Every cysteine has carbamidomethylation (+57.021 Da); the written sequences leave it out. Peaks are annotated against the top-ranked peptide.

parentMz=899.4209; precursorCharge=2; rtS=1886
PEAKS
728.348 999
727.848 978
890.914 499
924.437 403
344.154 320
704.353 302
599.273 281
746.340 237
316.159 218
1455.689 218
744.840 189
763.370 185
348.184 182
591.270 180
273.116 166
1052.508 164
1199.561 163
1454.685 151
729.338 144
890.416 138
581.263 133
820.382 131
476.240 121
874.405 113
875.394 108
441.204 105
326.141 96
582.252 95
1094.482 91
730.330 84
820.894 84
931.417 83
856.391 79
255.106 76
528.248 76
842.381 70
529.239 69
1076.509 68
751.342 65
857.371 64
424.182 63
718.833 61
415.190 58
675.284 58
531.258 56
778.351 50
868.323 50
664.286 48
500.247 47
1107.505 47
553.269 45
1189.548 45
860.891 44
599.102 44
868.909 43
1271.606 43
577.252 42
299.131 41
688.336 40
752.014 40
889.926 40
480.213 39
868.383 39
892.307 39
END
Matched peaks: 348.184 is y3 | 476.240 is y4 | 591.270 is y5 | 704.353 is y6 | 924.437 is y8 | 1052.508 is y9 | 1199.561 is y10 | 1454.685 is y13 | 727.848 is y13 2+ | 763.370 is y14 2+ | 820.382 is y15 2+ | 273.116 is b3 | 344.154 is b4 | 441.204 is b5 | 599.273 is b7 | 746.340 is b8 | 874.405 is b9 | 931.417 is b10 | 1094.482 is b11 | 718.833 is y13-H2O 2+ | 255.106 is b3-H2O | 326.141 is b4-H2O | 424.182 is b5-NH3 | 581.263 is b7-H2O | 582.252 is b7-NH3 | 856.391 is b9-H2O | 857.371 is b9-NH3 | 1189.548 is b12-H2O | 316.159 is a4 | 890.416 is p-H2O 2+ | 890.914 is p-NH3 2+ | 728.348 is y13 2+ M+1 | 1455.689 is y13 M+1
ID: GTNAPSAFQGYLDQSNK (0.99)
Mods: none; Precursor error: -3.2 ppm; Matched intensity: 79%; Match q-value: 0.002; Source protein: Major capsid protein (14, Q9B0A7); Location: 132-148; Organism: Mycobacterium phage

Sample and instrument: Species: Mycobacterium phage Bxb1. Conditions of this sample: material: purified phage particles; extract: SDS lysate, S-trap tryptic digest. Digestion: trypsin. Tandem mass spectra were obtained on timsTOF Pro 2.